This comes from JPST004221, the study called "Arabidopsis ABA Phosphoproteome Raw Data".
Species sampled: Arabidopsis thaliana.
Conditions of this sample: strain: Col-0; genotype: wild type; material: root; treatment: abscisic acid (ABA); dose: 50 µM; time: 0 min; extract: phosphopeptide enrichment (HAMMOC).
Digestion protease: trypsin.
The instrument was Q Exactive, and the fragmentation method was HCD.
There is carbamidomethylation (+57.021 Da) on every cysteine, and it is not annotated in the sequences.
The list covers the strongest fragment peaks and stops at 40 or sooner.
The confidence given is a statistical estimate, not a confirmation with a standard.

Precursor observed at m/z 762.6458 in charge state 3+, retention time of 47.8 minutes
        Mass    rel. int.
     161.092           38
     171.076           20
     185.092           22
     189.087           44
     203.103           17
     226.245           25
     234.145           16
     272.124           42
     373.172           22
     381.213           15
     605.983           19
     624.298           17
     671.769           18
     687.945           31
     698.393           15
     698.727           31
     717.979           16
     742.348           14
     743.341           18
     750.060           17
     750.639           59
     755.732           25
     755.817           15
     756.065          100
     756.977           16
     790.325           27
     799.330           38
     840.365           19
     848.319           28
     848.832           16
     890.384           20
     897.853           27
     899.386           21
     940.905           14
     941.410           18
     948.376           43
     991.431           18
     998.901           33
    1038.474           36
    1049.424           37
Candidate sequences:
1) STTTTVSS[+79.9663]VHS[+79.9663]PTTDQDFSK	fairly confident, 85%
2) STTTTVS[+79.9663]SVHS[+79.9663]PTTDQDFSK	doubtful, 15%
PTMs: phosphorylation on S8 and phosphorylation on S11; Molecular formula: C88H142N24O43P2; Theoretical neutral mass: 2284.9138 Da; Bonds covered: 10 of 19; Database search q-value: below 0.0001; Order not shown by the fragments: S1-T2, S7-V9, H10-S11, P12-D15, Q16-D17, S19-K20
Interpreted peaks (top candidate):
161.092  a2
171.076  b2-H2O
185.092  internal TT-H2O
189.087  b2
203.103  internal TT
234.145  y2
272.124  b3-H2O
373.172  b4-H2O
381.213  y3
624.298  y5
671.769  y11^2
755.817  y13-H3PO4^2
799.330  y14-H3PO4^2
848.319  y14^2
897.853  y15^2
899.386  y16-H3PO4^2
948.376  y16^2
998.901  y17^2
1038.474  y9
1049.424  y18^2